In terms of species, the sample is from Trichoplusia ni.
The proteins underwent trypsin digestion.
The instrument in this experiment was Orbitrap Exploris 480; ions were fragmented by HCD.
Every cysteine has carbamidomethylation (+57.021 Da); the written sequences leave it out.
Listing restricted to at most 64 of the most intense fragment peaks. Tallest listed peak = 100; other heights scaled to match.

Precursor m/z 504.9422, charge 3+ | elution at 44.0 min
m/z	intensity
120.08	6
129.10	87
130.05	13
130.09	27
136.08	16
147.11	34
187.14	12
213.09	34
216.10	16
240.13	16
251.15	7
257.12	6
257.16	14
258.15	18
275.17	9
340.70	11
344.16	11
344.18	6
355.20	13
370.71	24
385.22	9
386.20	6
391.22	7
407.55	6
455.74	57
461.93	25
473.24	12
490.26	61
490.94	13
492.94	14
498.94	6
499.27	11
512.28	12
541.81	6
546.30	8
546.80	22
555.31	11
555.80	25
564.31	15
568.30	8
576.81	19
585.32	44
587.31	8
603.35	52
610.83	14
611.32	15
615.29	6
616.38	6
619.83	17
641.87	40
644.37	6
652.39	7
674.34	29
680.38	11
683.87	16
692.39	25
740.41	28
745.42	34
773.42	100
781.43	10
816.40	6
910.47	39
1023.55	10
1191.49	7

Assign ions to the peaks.
147.11: y1+ +K
275.17: y2+ +Q
490.26: y4+ +SQ
603.35: y5+ +I
740.41: y6+ +H
370.71: y6++
541.81: y9++ +RSV
585.32: y10++ +S
641.87: y11++ +L
692.39: y12++ +T
461.93: y12+++
130.05: b1+ +(+42.01)-S
344.18: b3+ +TL
587.31: b5+ +SR
674.34: b6+ +S
773.42: b7+ +V
910.47: b8+ +H
455.74: b8++
1023.55: b9+ +I
512.28: b9++
555.80: b10++ +S
619.83: b11++ +Q
129.10: y1-H2O+
130.09: y1-NH3+
257.16: y2-H2O+
258.15: y2-NH3+
385.22: y3-H2O+
386.20: y3-NH3+
473.24: y4-NH3+
576.81: y10-NH3++
213.09: b2-H2O+
546.80: b10-H2O++
610.83: b11-H2O++
745.42: a7+
498.94: precursor-H2O+++
499.27: precursor-NH3+++
216.10: int(SQ)
251.15: int(HI)
257.12: int(QQ)
344.16: int(SQQ)
611.32: b11-H2O++ isotope

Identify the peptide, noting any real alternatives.
(+42.01)-STLSRSVHISQQK
Estimated probability: 0.99